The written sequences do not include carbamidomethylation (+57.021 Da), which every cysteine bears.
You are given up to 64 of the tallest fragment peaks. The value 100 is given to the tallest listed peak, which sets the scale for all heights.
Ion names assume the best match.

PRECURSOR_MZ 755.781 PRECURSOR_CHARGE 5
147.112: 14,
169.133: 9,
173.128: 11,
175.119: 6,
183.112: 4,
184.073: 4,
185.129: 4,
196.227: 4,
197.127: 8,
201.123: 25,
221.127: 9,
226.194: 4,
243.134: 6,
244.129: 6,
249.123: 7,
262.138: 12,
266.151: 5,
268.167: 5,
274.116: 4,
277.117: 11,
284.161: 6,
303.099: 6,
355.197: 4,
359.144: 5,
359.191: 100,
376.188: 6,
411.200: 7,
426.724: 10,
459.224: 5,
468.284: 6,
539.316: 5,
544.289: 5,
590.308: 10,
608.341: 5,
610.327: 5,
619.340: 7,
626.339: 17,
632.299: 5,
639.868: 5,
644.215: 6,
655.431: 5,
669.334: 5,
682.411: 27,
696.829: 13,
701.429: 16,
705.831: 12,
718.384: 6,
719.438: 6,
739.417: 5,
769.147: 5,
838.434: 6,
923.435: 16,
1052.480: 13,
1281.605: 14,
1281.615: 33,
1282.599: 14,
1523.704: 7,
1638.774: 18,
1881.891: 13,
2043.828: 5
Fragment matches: 147.11 = y1, 262.14 = y2, 359.19 = y3, 682.41 = y6, 1281.62 = y12, 705.83 = y13(2+), 1638.77 = y15, 1881.89 = y18, 201.12 = b2, 468.28 = b5, 244.13 = y2-H2O, 696.83 = y13-H2O(2+), 183.11 = b2-H2O, 608.34 = b7-H2O, 173.13 = a2, 169.13 = internal PV-CO, 185.13 = internal AL, 197.13 = internal PV, 221.13 = internal TF-CO, 243.13 = internal LE, 249.12 = internal TF, 266.15 = internal SPV-H2O, 268.17 = internal PVA, 277.12 = internal FE, 284.16 = internal SPV, 355.20 = internal SPVA, 376.19 = internal FEV, 539.32 = internal PVASAL
Leading candidate: ISPVASALETTFEVISTFSGVDLEGGTCSHPLIPDK
Confidence: 90%
Alternatives: none close
Mods: only the fixed ones; Elemental formula: C167H264N40O57S; Calculated monoisotopic mass: 3773.8710 Da; Explained intensity: 62%; Cleavages seen: 10 of 35; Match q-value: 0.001; Precursor neutral mass: 3773.869 Da

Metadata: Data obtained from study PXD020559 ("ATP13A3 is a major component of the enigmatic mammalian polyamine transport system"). Species of origin: Cricetulus griseus. Sample conditions: strain: CHO cells; material: cells; extract: membrane fraction. Digestion protease: trypsin. Data were collected on Q Exactive HF. Multiply charged fragments may be listed at their singly charged m/z, since the data were charge-deconvoluted.